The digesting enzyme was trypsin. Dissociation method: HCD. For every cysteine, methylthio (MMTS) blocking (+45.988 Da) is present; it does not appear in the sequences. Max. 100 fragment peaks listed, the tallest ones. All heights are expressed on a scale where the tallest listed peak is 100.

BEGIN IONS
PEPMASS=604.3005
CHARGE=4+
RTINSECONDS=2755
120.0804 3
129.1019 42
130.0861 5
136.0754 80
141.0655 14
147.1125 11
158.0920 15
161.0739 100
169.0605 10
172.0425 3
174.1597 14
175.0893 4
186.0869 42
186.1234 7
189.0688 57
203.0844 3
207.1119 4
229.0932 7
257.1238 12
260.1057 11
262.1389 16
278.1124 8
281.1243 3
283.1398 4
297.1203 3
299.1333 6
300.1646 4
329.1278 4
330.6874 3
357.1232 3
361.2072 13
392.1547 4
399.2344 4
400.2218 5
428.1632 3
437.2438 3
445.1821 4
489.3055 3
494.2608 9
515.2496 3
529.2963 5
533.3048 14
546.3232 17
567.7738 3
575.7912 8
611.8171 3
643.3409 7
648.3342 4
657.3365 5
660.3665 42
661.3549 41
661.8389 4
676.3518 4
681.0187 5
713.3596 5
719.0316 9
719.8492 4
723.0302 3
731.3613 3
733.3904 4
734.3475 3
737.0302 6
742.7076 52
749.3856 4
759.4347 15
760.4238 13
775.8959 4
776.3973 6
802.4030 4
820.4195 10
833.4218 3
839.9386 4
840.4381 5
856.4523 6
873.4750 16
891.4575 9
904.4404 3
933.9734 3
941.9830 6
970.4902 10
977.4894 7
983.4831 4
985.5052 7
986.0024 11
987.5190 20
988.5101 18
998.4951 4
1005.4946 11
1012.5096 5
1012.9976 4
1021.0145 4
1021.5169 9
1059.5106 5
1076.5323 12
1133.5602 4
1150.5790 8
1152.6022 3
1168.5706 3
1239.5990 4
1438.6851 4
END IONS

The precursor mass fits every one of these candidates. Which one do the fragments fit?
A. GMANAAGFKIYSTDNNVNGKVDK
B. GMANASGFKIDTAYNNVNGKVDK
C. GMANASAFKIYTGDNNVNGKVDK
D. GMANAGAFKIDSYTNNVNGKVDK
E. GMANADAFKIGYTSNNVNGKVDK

B: GMANASGFKIDTAYNNVNGKVDK.

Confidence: confident, 99%
Peak assignments:
- y1, 147.1125
- y2, 262.1389
- y3, 361.2072
- y4, 489.3055
- y5, 546.3232
- y6, 660.3665
- y6^2, 330.6874
- y7, 759.4347
- y8, 873.4750
- y8^2, 437.2438
- y9, 987.5190
- y9^2, 494.2608
- y10, 1150.5790
- y10^2, 575.7912
- y12^2, 661.8389
- y14^2, 775.8959
- y15^2, 839.9386
- y17^2, 941.9830
- y18^2, 985.5052
- y18^3, 657.3365
- y19^2, 1021.0145
- y19^3, 681.0187
- y20^3, 719.0316
- y21^3, 742.7076
- b2, 189.0688
- b3, 260.1057
- b5, 445.1821
- b10, 977.4894
- y1-18, 129.1019
- y1-17, 130.0861
- y5-17, 529.2963
- y6-17, 643.3409
- y8-17, 856.4523
- y9-17, 970.4902
- y10-17, 1133.5602
- y19-17^2, 1012.5096
- b4-17, 357.1232
- b5-17, 428.1632
- a2, 161.0739
- internal AN-28, 158.0920
- internal MA-28, 175.0893
- internal AN, 186.0869
- internal GK, 186.1234
- internal MA, 203.0844
- internal NN, 229.0932
- internal ANA, 257.1238
- internal YN, 278.1124
- internal NGK, 300.1646
- internal YNN, 392.1547
- internal VNGK, 399.2344
- immonium F, 120.0804
- immonium Y, 136.0754
- y14^2 isotope, 776.3973
- y15^2 isotope, 840.4381
- y18^2 isotope, 986.0024
- y19^2 isotope, 1021.5169